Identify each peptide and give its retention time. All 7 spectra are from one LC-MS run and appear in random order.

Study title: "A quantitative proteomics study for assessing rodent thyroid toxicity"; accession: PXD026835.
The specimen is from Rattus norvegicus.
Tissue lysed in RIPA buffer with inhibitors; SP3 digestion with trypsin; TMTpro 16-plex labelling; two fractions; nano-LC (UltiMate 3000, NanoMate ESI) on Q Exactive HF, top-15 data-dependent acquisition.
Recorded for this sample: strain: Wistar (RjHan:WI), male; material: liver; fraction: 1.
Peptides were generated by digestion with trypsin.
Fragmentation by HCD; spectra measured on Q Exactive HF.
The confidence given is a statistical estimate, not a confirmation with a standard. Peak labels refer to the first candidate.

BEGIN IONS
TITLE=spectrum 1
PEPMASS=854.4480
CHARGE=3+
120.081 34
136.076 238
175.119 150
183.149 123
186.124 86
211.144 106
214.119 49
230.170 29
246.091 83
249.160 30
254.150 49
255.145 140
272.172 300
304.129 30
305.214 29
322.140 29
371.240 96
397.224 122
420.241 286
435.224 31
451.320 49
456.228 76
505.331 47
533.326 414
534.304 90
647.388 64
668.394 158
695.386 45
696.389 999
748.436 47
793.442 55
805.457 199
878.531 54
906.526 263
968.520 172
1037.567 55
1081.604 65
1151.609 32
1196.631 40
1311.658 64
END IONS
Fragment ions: {"y_1 +R": 175.12, "y_2 +P": 272.17, "y_3 +V": 371.24, "y_3^2": 186.12, "y_4 +Y": 534.30, "y_5 +L": 647.39, "y_6 +T": 748.44, "y_7 +G": 805.46, "y_8 +Y": 968.52, "y_9 +L": 1081.60, "y_10 +D": 1196.63, "y_11 +D": 1311.66, "b_1 +(+304.21)-D": 420.24, "b_2 +L": 533.33, "b_3 +Y": 696.39, "b_4 +P": 793.44, "b_5 +L": 906.53, "b_6 +M": 1037.57, "b_7 +N": 1151.61, "y_2-NH3": 255.15, "a_2": 505.33, "a_3": 668.39, "a_5": 878.53, "internal PL-CO": 183.15, "internal PL": 211.14, "internal NV": 214.12, "internal MN": 246.09, "internal YGT-H2O": 304.13, "internal YGT": 322.14, "internal LYGT": 435.22, "internal PLMN": 456.23, "immonium Y": 136.08, "whole tag": 305.21}
Match: (+304.21)-DLYPLMNVDDLYGTLYVPR - 99%
Recorded at 115.7 min

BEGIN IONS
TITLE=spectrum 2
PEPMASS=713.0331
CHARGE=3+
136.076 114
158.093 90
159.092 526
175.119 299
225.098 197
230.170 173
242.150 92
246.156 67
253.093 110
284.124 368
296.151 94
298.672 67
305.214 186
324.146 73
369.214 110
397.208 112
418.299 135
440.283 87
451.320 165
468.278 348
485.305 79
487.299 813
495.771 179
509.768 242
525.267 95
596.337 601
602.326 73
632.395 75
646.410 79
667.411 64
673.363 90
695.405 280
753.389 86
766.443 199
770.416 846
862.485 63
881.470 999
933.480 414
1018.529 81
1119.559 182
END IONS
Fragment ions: {"y_1 +R": 175.12, "y_2 +A": 246.16, "y_4 +LQ": 487.30, "y_5 +D": 602.33, "y_6 +A": 673.36, "y_7 +P": 770.42, "y_8 +Y": 933.48, "y_9 +W": 1119.56, "b_1 +(+304.21)-Y": 468.28, "b_2 +Q": 596.34, "b_3 +V": 695.41, "b_4 +A": 766.44, "b_5 +D": 881.47, "b_6 +H": 1018.53, "b_6^2": 509.77, "y_1-NH3": 158.09, "y_7-NH3": 753.39, "a_1": 440.28, "a_3": 667.41, "internal DH-CO": 225.10, "internal LQ": 242.15, "internal DH": 253.09, "internal PAD": 284.12, "internal HW-CO": 296.15, "internal HW": 324.15, "internal PADL": 397.21, "internal PADLQ": 525.27, "immonium Y": 136.08, "immonium W": 159.09, "whole tag": 305.21}
Match: (+304.21)-YQVADHWYPADLQAR - 99%
Recorded at 72.8 min

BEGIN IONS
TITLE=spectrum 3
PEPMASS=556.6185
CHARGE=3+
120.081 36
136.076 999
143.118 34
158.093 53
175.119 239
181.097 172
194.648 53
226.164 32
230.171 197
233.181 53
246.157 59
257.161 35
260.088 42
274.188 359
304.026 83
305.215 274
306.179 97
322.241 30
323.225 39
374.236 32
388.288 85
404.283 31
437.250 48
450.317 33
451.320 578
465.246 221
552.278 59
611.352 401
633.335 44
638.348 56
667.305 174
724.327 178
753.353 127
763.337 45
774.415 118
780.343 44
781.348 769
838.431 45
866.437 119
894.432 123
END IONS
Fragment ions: {"y_1 +K(+304.21)": 451.32, "y_1^2": 226.16, "y_2 +C(+57.02)": 611.35, "y_2^2": 306.18, "y_3 +Y": 774.42, "b_1 +(+304.21)-C(+57.02)": 465.25, "b_2 +S": 552.28, "b_3 +D": 667.31, "b_4 +G": 724.33, "b_5 +G": 781.35, "b_6 +I": 894.43, "b_5-H2O": 763.34, "a_1": 437.25, "a_5": 753.35, "a_6": 866.44, "internal SDG": 260.09, "immonium Y": 136.08, "whole tag": 305.22}
Match: (+304.21)-C(+57.02)SDGGIYC(+57.02)K(+304.21) - 99%
Recorded at 50.1 min

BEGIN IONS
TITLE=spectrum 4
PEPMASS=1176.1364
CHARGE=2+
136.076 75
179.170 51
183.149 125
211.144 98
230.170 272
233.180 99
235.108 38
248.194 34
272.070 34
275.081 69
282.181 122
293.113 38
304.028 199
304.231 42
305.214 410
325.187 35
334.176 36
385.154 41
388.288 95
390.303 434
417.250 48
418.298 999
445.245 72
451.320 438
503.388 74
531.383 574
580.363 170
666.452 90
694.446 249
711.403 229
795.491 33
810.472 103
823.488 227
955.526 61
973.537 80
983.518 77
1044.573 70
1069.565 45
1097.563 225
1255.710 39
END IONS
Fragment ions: {"y_1 +K(+304.21)": 451.32, "y_2 +E": 580.36, "y_3 +M": 711.40, "y_4 +V": 810.47, "y_5 +Y": 973.54, "y_6 +A": 1044.57, "b_1 +(+304.21)-L": 418.30, "b_2 +L": 531.38, "b_3 +Y": 694.45, "b_4 +E": 823.49, "b_5 +C(+57.02)": 983.52, "b_6 +N": 1097.56, "y_5-H2O": 955.53, "a_1": 390.30, "a_2": 503.39, "a_3": 666.45, "a_4": 795.49, "a_6": 1069.57, "internal PI-CO": 183.15, "internal PI": 211.14, "internal AY": 235.11, "internal C(+57.02)N": 275.08, "internal PIA": 282.18, "internal YE": 293.11, "internal NPI": 325.19, "internal AYV": 334.18, "internal PIAY": 445.25, "immonium Y": 136.08, "whole tag": 305.21}
Match: (+304.21)-LLYEC(+57.02)NPIAYVMEK(+304.21) - 99%
Recorded at 112.2 min

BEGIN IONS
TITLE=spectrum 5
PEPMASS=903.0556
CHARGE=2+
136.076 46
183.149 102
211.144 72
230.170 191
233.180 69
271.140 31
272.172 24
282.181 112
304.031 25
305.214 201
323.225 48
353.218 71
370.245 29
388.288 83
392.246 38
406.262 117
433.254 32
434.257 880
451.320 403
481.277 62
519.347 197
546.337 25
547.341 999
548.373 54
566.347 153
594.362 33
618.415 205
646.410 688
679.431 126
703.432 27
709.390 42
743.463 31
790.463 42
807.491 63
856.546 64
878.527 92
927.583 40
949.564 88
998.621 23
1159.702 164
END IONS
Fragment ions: {"y_1 +K(+304.21)": 451.32, "y_2 +D": 566.35, "y_3 +L": 679.43, "y_4 +Q": 807.49, "y_5 +A": 878.53, "y_6 +A": 949.56, "y_8 +PI": 1159.70, "b_1 +(+304.21)-E": 434.26, "b_2 +L": 547.34, "b_3 +V": 646.41, "b_4 +P": 743.46, "b_5 +I": 856.55, "b_6 +A": 927.58, "b_7 +A": 998.62, "y_4-NH3": 790.46, "a_1": 406.26, "a_2": 519.35, "a_3": 618.42, "internal PI-CO": 183.15, "internal PI": 211.14, "internal AAQ": 271.14, "internal PIA": 282.18, "internal PIAA": 353.22, "internal PIAAQ": 481.28, "internal PIAAQL": 594.36, "whole tag": 305.21}
Match: (+304.21)-ELVPIAAQLDK(+304.21) - 99%
Recorded at 87.6 min

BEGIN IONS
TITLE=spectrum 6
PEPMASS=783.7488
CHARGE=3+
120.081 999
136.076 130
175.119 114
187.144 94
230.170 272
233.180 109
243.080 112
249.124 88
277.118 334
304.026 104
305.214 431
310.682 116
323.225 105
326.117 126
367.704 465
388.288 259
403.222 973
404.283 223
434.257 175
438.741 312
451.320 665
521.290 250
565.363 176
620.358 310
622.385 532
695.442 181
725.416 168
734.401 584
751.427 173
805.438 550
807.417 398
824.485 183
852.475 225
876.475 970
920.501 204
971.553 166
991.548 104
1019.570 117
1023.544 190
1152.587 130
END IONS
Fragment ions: {"y_1 +K(+304.21)": 451.32, "y_2 +N": 565.36, "y_3 +G": 622.39, "y_4 +E": 751.43, "y_5 +T": 852.48, "b_1 +(+304.21)-E": 434.26, "b_2 +S": 521.29, "b_3 +V": 620.36, "b_4 +N": 734.40, "b_5 +A": 805.44, "b_6 +A": 876.48, "b_7 +F": 1023.54, "b_8 +E": 1152.59, "y_4-NH3^2": 367.70, "internal FE-CO": 249.12, "internal FE": 277.12, "immonium F": 120.08, "whole tag": 305.21}
Match: (+304.21)-ESVNAAFEMTLTEGNK(+304.21) - 99%
Recorded at 88.6 min

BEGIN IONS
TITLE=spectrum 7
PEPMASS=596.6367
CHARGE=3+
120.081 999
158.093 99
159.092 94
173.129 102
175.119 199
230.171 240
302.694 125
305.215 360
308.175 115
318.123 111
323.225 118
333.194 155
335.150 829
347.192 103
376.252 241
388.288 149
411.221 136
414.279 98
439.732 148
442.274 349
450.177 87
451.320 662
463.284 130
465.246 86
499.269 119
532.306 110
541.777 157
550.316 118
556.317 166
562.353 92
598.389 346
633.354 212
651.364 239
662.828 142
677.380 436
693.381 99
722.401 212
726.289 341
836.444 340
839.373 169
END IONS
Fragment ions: {"y_1 +R": 175.12, "y_2 +C(+57.02)": 335.15, "y_3 +D": 450.18, "y_5 +FE": 726.29, "y_6 +I": 839.37, "b_1 +(+304.21)-A": 376.25, "b_2 +S": 463.28, "b_3 +S": 550.32, "b_4 +T": 651.36, "b_5 +A": 722.40, "b_6 +N": 836.44, "y_1-NH3": 158.09, "y_2-NH3": 318.12, "b_3-H2O": 532.31, "b_4-H2O": 633.35, "immonium F": 120.08, "whole tag": 305.22}
Match: (+304.21)-ASSTANLIFEDC(+57.02)R - 99%
Recorded at 71.4 min